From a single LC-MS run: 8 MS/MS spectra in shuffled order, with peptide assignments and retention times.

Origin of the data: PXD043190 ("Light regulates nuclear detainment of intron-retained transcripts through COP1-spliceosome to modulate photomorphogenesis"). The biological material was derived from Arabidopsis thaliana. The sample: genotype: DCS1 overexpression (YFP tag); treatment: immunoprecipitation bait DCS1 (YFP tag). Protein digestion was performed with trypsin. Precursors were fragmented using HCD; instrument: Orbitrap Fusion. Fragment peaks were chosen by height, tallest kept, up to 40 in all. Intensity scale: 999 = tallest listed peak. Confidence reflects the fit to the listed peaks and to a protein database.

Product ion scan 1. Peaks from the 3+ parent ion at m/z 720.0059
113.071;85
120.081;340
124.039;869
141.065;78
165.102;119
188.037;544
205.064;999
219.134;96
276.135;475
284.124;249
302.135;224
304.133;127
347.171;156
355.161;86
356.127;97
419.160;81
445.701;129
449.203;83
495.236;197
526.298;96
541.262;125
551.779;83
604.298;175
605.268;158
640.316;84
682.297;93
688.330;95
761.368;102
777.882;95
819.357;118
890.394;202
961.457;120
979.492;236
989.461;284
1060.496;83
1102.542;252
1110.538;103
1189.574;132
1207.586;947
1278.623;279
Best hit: GM(ox)VDSVFQAPMGTGTHHAVLS (prob. 0.99)
Fragment ions: 120.08 = imm(F), 141.07 = b2-CH4SO, 205.06 = b2, 219.13 = y2, 276.14 = a3, 284.12 = internal VDS-H2O, 302.14 = internal VDS, 304.13 = b3, 347.17 = internal FQA, 355.16 = b4-CH4SO, 419.16 = b4, 449.20 = internal DSVF, 526.30 = y5, 541.26 = b6-CH4SO, 604.30 = y12^2, 688.33 = b7-CH4SO, 979.49 = y10, 1110.54 = y11, 1189.57 = y12-H2O, 1207.59 = y12, 1278.62 = y13
Recorded at 77.4 min

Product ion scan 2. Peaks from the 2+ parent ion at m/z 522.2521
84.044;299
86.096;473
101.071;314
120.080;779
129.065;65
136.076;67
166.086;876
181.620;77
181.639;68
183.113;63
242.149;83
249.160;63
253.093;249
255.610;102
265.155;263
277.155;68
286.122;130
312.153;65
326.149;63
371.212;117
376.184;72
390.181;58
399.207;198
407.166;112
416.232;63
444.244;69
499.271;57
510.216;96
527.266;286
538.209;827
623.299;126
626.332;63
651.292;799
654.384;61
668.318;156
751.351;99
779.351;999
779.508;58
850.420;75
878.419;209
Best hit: DHPGMIQVF (prob. 0.99)
Fragment ions: 84.04 = imm(Q-NH3), 86.10 = imm(L/I), 101.07 = imm(Q), 120.08 = imm(F), 166.09 = y1, 242.15 = internal IQ, 253.09 = b2, 265.16 = y2, 286.12 = internal PGM, 326.15 = b6^2, 376.18 = y3-NH3, 390.18 = b7^2, 399.21 = internal PGMI, 407.17 = b4, 510.22 = a5, 527.27 = internal PGMIQ, 538.21 = b5, 623.30 = a6, 626.33 = internal PGMIQV, 651.29 = b6, 751.35 = a7, 779.35 = b7, 850.42 = a8, 878.42 = b8
Recorded at 81.9 min

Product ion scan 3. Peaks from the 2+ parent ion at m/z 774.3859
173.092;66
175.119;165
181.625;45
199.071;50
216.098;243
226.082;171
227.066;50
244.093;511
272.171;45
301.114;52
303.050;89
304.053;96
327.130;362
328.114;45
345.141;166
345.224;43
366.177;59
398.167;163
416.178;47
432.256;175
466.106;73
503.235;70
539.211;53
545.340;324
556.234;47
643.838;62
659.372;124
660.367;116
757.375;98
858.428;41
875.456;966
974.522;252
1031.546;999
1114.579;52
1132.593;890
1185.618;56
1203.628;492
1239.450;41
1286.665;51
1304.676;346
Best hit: NETATGVTNDISAVR (prob. 0.99)
Fragment ions: 173.09 = internal TA, 175.12 = y1, 216.10 = a2, 226.08 = b2-H2O, 227.07 = b2-NH3, 244.09 = b2, 327.13 = b3-H2O, 328.11 = b3-NH3, 345.14 = b3, 345.22 = y3, 398.17 = b4-H2O, 416.18 = b4, 432.26 = y4, 545.34 = y5, 556.23 = b6-H2O, 643.84 = y13-H2O^2, 660.37 = y6, 757.38 = y7-NH3, 858.43 = y8-NH3, 875.46 = y8, 974.52 = y9, 1031.55 = y10, 1114.58 = y11-H2O, 1132.59 = y11, 1185.62 = y12-H2O, 1203.63 = y12, 1286.67 = y13-H2O, 1304.68 = y13
Recorded at 53.0 min

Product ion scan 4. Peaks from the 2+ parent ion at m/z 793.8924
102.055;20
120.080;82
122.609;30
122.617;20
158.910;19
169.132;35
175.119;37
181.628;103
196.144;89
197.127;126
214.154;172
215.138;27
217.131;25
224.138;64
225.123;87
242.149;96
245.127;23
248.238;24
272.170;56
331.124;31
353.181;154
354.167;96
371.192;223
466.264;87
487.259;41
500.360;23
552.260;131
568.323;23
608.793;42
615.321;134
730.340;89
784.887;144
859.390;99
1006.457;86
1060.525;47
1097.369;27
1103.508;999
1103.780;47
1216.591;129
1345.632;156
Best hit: QIELPFEDQSQPR (prob. 0.99)
Fragment ions: 102.06 = imm(E), 120.08 = imm(F), 175.12 = y1, 214.15 = a2, 217.13 = internal PF-CO, 224.14 = b2-H2O, 225.12 = b2-NH3, 242.15 = b2, 245.13 = internal PF, 272.17 = y2, 331.12 = internal DQS, 353.18 = b3-H2O, 354.17 = b3-NH3, 371.19 = b3, 466.26 = b4-H2O, 487.26 = y4, 552.26 = y9^2, 608.79 = y10^2, 615.32 = y5, 730.34 = y6, 784.89 = precursor-H2O^2, 859.39 = y7, 1006.46 = y8, 1103.51 = y9, 1216.59 = y10, 1345.63 = y11
Recorded at 82.7 min

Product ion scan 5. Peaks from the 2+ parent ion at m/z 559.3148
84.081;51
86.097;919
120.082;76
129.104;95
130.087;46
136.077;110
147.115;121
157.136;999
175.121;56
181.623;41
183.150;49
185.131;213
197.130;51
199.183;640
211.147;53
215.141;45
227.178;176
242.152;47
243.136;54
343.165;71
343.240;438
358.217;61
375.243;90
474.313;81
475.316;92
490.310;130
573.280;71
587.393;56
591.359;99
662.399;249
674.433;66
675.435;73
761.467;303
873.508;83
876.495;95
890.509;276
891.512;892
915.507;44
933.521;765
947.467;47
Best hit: AIGDVATFPVK (prob. 0.99)
Fragment ions: 84.08 = imm(K-NH3), 86.10 = imm(L/I), 120.08 = imm(F), 129.10 = y1-H2O, 130.09 = y1-NH3, 147.12 = y1, 157.14 = a2, 185.13 = b2, 197.13 = internal PV, 242.15 = b3, 343.17 = internal GDVA, 343.24 = y3, 490.31 = y4, 591.36 = y5, 662.40 = y6, 761.47 = y7, 876.50 = y8, 915.51 = y9-H2O, 933.52 = y9
Recorded at 71.2 min

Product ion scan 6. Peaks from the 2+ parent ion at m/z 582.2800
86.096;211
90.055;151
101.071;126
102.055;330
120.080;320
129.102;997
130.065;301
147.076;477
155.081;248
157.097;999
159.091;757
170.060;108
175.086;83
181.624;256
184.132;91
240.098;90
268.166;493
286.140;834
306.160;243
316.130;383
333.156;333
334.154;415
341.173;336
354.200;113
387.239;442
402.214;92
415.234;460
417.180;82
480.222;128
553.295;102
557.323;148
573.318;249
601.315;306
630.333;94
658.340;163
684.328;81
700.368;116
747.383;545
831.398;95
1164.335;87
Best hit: GVEMPGLFWGA (prob. 0.99)
Fragment ions: 86.10 = imm(L/I), 90.06 = y1, 102.06 = imm(E), 120.08 = imm(F), 129.10 = a2, 147.08 = y2, 155.08 = internal PG, 157.10 = b2, 159.09 = imm(W), 268.17 = internal PGL, 286.14 = b3, 306.16 = internal FW-CO, 333.16 = y3, 334.15 = internal FW, 415.23 = internal PGLF, 417.18 = b4, 480.22 = y4, 601.32 = internal PGLFW, 684.33 = b7, 747.38 = y7, 831.40 = b8
Recorded at 113.5 min

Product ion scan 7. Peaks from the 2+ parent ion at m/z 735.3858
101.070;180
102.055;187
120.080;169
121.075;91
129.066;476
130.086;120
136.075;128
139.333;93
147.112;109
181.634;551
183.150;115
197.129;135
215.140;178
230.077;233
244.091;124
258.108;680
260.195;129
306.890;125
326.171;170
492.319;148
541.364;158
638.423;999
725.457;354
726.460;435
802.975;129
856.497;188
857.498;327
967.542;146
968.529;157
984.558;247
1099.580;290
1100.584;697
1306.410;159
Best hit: GAEIDQMSPPALLK (prob. 0.99)
Fragment ions: 101.07 = a2, 102.06 = imm(E), 129.07 = b2, 130.09 = y1-NH3, 147.11 = y1, 244.09 = internal DQ, 258.11 = b3, 260.20 = y2, 492.32 = internal PPALL, 541.36 = y5, 638.42 = y6, 725.46 = y7, 856.50 = y8, 967.54 = y9-NH3, 984.56 = y9, 1099.58 = y10
Recorded at 86.1 min

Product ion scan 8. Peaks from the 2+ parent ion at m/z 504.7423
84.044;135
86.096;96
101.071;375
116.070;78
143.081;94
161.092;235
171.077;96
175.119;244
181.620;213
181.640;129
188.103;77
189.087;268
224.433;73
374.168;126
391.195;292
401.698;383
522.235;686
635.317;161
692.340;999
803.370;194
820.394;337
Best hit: TSQGIMTDR (prob. 0.99)
Fragment ions: 84.04 = imm(Q-NH3), 86.10 = imm(L/I), 101.07 = imm(Q), 161.09 = a2, 171.08 = b2-H2O, 175.12 = y1, 189.09 = b2, 374.17 = b4, 391.20 = y3, 401.70 = y7-H2O^2, 522.24 = y4, 635.32 = y5, 692.34 = y6, 803.37 = y7-NH3, 820.39 = y7
Recorded at 21.8 min